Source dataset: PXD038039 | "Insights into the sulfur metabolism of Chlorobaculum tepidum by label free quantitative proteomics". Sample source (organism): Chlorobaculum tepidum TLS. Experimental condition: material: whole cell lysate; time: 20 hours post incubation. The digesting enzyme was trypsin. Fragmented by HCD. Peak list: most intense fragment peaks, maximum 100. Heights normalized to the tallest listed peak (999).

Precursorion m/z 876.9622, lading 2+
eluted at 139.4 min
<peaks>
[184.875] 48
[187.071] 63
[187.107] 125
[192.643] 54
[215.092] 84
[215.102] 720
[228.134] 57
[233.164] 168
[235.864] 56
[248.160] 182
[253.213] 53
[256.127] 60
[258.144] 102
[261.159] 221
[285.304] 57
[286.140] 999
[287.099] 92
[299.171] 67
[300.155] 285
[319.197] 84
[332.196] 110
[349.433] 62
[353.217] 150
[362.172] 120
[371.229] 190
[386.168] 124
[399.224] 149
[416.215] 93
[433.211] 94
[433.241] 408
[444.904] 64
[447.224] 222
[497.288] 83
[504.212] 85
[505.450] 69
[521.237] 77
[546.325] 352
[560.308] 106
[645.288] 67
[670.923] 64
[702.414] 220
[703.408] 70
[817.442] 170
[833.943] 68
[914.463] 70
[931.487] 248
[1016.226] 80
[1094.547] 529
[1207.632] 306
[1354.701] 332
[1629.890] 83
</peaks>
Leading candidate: VDAIFLYNDGVINATK (very high)
Calculated monoisotopic mass: 1751.9094 Da | Explained intensity: 79% | Bond coverage: 12 of 15 | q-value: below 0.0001 | Protein match: DsrE protein (dsrE, Q8KE37) | Protein positions: 34-49 | Measured neutral mass: 1751.910 Da
Annotation:
  286.14 b3
  215.10 b2
  1094.55 y10
  433.24 y4
  546.33 y5
  1354.70 y12
  1207.63 y11
  300.16 internal-DAI
  931.49 y9
  447.22 internal-DAIF
  261.16 internal-IF
  702.41 y7
  371.23 a4
  248.16 y2
  817.44 y8
  233.16 internal-IF-CO
  399.22 b4
  187.11 a2
  386.17 internal-NDGV
  332.20 internal-AIF
  258.14 a3
  416.22 y4-NH3
  287.10 internal-NDG
  319.20 y3
  914.46 y9-NH3
  299.17 internal-INA
  187.07 internal-DA
  228.13 internal-IN